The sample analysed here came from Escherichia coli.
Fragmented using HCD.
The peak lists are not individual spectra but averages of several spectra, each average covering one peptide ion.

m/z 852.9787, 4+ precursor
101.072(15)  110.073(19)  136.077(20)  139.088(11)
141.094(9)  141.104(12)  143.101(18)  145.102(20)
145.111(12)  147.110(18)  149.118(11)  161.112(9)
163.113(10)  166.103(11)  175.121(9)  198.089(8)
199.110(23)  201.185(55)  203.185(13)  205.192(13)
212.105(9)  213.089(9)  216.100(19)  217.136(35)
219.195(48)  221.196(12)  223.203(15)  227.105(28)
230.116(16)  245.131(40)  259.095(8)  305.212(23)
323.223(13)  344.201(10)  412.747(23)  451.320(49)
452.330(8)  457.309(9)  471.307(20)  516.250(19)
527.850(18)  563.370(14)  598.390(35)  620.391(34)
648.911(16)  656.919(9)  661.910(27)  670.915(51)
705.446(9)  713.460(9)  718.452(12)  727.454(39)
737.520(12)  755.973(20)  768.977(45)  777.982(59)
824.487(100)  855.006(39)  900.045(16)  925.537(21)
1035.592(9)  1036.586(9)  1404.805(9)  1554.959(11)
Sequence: (+304.21)-K(+304.21)GFIANTLTPFVGDANTQTPEFK(+304.21)
Confidence: secure, 99%
Competing matches: none close
Bonds covered: 12 of 22 | From protein: Formate dehydrogenase-O major subunit (fdoG, P32176) | Location: 985-1007 | Stretches of unproven order: G2-F3, L8-T9, P10-F11, V12-Q18, P20-E21
Explained peaks:
| m/z | ion |
|---|---|
| 101.072 | imm Q |
| 198.089 | int. NT-H2O |
| 199.110 | int. TP |
| 212.105 | int. TQ-H2O |
| 216.100 | int. NT |
| 217.136 | int. PF-CO |
| 227.105 | int. PE |
| 230.116 | int. TQ |
| 245.131 | int. PF |
| 305.212 | whole tag |
| 344.201 | int. PFV |
| 412.747 | y4 2+ |
| 451.320 | y1 |
| 452.330 | y1 isotope |
| 471.307 | b3 2+ |
| 516.250 | int. PFVGD |
| 527.850 | b4 2+ |
| 563.370 | b5 2+ |
| 598.390 | y2 |
| 620.391 | b6 2+ |
| 661.910 | b7-H2O 2+ |
| 670.915 | b7 2+ |
| 718.452 | b8-H2O 2+ |
| 737.520 | b1 |
| 768.977 | b9-H2O 2+ |
| 777.982 | b9 2+ |
| 824.487 | y4 |
| 900.045 | b11 2+ |
| 925.537 | y5 |
| 1554.959 | b9 |